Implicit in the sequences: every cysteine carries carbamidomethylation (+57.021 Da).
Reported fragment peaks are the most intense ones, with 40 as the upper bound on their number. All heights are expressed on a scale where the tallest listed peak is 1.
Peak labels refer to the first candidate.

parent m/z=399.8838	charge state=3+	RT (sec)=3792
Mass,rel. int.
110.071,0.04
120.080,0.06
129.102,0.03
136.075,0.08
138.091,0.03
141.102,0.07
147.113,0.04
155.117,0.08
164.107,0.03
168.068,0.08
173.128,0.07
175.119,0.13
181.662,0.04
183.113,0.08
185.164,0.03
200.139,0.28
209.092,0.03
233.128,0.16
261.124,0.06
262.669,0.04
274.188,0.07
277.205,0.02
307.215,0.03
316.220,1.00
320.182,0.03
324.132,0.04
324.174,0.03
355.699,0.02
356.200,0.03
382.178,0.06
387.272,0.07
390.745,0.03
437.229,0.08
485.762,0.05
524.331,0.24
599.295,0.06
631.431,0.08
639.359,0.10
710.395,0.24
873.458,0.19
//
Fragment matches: 175.119: y1 | 274.188: y2 | 387.272: y3 | 524.331: y4 | 262.669: y4²⁺ | 639.359: y5 | 320.182: y5²⁺ | 710.395: y6 | 355.699: y6²⁺ | 873.458: y7 | 437.229: y7²⁺ | 485.762: y8²⁺ | 324.174: y8³⁺ | 200.139: a2 | 233.128: int. PY-CO | 261.124: int. PY | 324.132: int. ADH | 110.071: imm H | 136.075: imm Y
Peptide: NLPYADHLVR (0.99)
Mods: none | Precursor mass error: -0.5 ppm | Matched intensity: 50% | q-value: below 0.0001 | Residues whose order the peaks leave open: N1-L2

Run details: Species: Mycobacterium tuberculosis H37Rv. Protease: trypsin. Which instrument? Orbitrap Eclipse.